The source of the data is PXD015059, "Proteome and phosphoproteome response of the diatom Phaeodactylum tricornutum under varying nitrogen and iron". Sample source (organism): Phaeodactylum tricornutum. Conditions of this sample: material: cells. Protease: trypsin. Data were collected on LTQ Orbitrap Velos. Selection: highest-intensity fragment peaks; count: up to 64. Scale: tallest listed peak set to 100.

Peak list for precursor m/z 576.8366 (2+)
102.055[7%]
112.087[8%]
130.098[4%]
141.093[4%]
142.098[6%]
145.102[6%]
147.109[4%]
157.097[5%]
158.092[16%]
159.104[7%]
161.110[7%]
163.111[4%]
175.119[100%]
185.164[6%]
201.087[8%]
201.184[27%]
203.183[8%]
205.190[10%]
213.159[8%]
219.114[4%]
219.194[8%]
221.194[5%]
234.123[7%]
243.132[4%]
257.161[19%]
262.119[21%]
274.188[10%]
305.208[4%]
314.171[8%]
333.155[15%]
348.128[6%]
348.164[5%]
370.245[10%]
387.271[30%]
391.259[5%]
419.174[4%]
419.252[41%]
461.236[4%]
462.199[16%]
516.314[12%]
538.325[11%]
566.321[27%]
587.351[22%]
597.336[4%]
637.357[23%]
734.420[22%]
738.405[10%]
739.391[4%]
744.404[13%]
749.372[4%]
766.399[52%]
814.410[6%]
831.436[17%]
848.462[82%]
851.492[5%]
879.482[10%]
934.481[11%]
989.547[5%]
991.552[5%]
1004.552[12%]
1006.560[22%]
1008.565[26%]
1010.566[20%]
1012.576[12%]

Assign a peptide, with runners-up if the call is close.
[iTRAQ8plex]-NFAELVR
Certainty: 0.99

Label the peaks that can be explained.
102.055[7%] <immonium E>
112.087[8%] <immonium R-NH3>
130.098[4%] <n/a>
141.093[4%] <n/a>
142.098[6%] <n/a>
145.102[6%] <n/a>
147.109[4%] <n/a>
157.097[5%] <n/a>
158.092[16%] <y1-NH3>
159.104[7%] <n/a>
161.110[7%] <n/a>
163.111[4%] <n/a>
175.119[100%] <y1>
185.164[6%] <LV-CO internal>
201.087[8%] <AE internal>
201.184[27%] <n/a>
203.183[8%] <n/a>
205.190[10%] <n/a>
213.159[8%] <LV internal>
219.114[4%] <FA internal>
219.194[8%] <n/a>
221.194[5%] <n/a>
234.123[7%] <n/a>
243.132[4%] <EL internal>
257.161[19%] <y2-NH3>
262.119[21%] <n/a>
274.188[10%] <y2>
305.208[4%] <n/a>
314.171[8%] <AEL internal>
333.155[15%] <n/a>
348.128[6%] <n/a>
348.164[5%] <n/a>
370.245[10%] <y3-NH3>
387.271[30%] <y3>
391.259[5%] <a1>
419.174[4%] <n/a>
419.252[41%] <b1>
461.236[4%] <FAEL internal>
462.199[16%] <n/a>
516.314[12%] <y4>
538.325[11%] <a2>
566.321[27%] <b2>
587.351[22%] <y5>
597.336[4%] <n/a>
637.357[23%] <b3>
734.420[22%] <y6>
738.405[10%] <a4>
739.391[4%] <n/a>
744.404[13%] <n/a>
749.372[4%] <b4-NH3>
766.399[52%] <b4>
814.410[6%] <n/a>
831.436[17%] <n/a>
848.462[82%] <n/a>
851.492[5%] <a5>
879.482[10%] <b5>
934.481[11%] <n/a>
989.547[5%] <n/a>
991.552[5%] <n/a>
1004.552[12%] <n/a>
1006.560[22%] <n/a>
1008.565[26%] <n/a>
1010.566[20%] <n/a>
1012.576[12%] <n/a>

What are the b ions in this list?
b1, b2, b3, b4 and b5.

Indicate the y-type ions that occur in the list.
y1, y2, y3, y4, y5 and y6.